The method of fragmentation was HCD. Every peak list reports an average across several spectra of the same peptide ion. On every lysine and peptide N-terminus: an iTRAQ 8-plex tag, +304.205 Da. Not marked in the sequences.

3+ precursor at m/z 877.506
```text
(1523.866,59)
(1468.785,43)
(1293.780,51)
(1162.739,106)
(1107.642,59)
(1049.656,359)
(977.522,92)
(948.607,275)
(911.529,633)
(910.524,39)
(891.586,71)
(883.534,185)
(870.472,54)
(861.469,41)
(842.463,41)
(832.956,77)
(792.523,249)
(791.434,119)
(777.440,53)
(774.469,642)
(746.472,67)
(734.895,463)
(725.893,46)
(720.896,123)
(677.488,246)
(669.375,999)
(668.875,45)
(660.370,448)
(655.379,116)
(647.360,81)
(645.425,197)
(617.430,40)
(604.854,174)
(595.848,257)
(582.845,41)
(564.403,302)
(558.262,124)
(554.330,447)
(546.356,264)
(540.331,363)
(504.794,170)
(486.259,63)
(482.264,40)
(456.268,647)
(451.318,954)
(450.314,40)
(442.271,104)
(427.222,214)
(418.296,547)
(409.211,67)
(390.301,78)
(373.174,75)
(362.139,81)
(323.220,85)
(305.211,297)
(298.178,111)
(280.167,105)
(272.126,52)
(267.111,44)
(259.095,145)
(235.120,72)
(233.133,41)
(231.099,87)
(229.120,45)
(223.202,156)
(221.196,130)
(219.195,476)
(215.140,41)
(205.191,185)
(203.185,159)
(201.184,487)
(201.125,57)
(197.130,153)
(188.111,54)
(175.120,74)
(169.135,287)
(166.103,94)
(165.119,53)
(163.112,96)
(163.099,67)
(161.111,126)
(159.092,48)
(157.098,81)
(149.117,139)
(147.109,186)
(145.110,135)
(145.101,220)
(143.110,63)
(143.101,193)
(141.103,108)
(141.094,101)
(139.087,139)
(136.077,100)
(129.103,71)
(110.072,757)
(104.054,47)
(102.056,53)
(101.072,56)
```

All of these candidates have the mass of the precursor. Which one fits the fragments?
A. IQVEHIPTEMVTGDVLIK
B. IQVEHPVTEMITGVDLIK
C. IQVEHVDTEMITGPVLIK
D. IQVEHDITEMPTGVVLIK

B

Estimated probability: 99%
Fragment annotation: {"101.072": "Imm-Q", "102.056": "Imm-E", "104.054": "Imm-M", "110.072": "Imm-H", "129.103": "GV-CO internal", "157.098": "GV internal", "169.135": "PV-CO internal", "197.130": "PV internal", "201.125": "VT internal", "215.140": "IT internal", "229.120": "VE internal", "231.099": "TE internal", "235.120": "HP internal", "267.111": "EH internal", "272.126": "GVD internal", "280.167": "PVT-H2O internal", "298.178": "PVT internal", "305.211": "cleaved tag", "362.139": "TEM internal", "373.174": "TGVD internal", "390.301": "a1", "418.296": "b1", "427.222": "PVTE internal", "451.318": "y1", "456.268": "b5++", "504.794": "b6++", "546.356": "b2", "554.330": "b7++", "558.262": "PVTEM internal", "564.403": "y2", "595.848": "b8-H2O++", "604.854": "b8++", "617.430": "a3", "645.425": "b3", "660.370": "b9-H2O++", "669.375": "b9++", "677.488": "y3", "725.893": "b10-H2O++", "734.895": "b10++", "746.472": "a4", "774.469": "b4", "791.434": "b11++", "792.523": "y4", "832.956": "b12-H2O++", "861.469": "b13-H2O++", "870.472": "b13++", "883.534": "a5", "891.586": "y5", "911.529": "b5", "948.607": "y6", "977.522": "b15++", "1049.656": "y7", "1107.642": "b7", "1162.739": "y8", "1293.780": "y9", "1468.785": "b10", "1523.866": "y11"}